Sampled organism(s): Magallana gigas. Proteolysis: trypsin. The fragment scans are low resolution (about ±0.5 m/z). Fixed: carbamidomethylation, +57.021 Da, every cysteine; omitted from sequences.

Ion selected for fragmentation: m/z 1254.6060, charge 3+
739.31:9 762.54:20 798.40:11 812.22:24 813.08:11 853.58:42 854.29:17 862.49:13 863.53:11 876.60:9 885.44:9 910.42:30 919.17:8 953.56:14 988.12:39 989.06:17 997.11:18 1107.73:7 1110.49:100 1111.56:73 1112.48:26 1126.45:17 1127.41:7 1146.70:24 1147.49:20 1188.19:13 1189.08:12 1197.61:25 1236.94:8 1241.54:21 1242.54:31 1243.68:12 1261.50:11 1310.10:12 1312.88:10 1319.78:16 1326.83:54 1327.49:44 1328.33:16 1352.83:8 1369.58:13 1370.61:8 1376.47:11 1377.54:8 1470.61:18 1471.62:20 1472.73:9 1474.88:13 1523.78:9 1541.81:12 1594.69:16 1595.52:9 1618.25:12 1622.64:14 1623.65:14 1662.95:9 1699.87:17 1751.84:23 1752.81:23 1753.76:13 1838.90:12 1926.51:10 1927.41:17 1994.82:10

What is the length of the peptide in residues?
35 residues in total.

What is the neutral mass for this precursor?
That works out to 3760.796 Da: (m/z − 1.00728) × 3.

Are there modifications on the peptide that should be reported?
Yes. Reportable: cyclisation to pyroglutamate on the N-terminus.

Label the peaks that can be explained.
[(885.44, "y9"), (1110.49, "y11 +PQ"), (1241.54, "y12 +M"), (1369.58, "y13 +Q"), (1470.61, "y14 +T"), (1541.81, "y15 +A"), (1751.84, "y17 +PL"), (876.60, "y17^2+"), (1838.90, "y18 +S"), (739.31, "b6"), (1126.45, "b10"), (1622.64, "b14"), (862.49, "b15^2+ +T"), (919.17, "b16^2+ +I"), (1146.70, "b21^2+"), (1326.83, "b24^2+ +TQM"), (1618.25, "b31^2+"), (953.56, "b17-H2O^2+"), (997.11, "b18-H2O^2+"), (1188.19, "b22-H2O^2+"), (1594.69, "a14"), (1376.47, "b12 or y26^2+"), (1474.88, "b27^2+ or y28-H2O^2+"), (1523.78, "y15-H2O or b13"), (1111.56, "y11 13C"), (1127.41, "b10 13C"), (1370.61, "y13 13C"), (1471.62, "y14 13C"), (1623.65, "b14 13C"), (1752.81, "y17 13C")]

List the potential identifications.
(pyro)-QMPVHYGSQDLHFVTISSPLATQMPQASGAAYAFK [99%]

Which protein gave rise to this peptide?
2-oxoisovalerate dehydrogenase subunit alpha (A0A8W8HNG8), residues 177 to 211 (other genes whose proteins hold it: 2).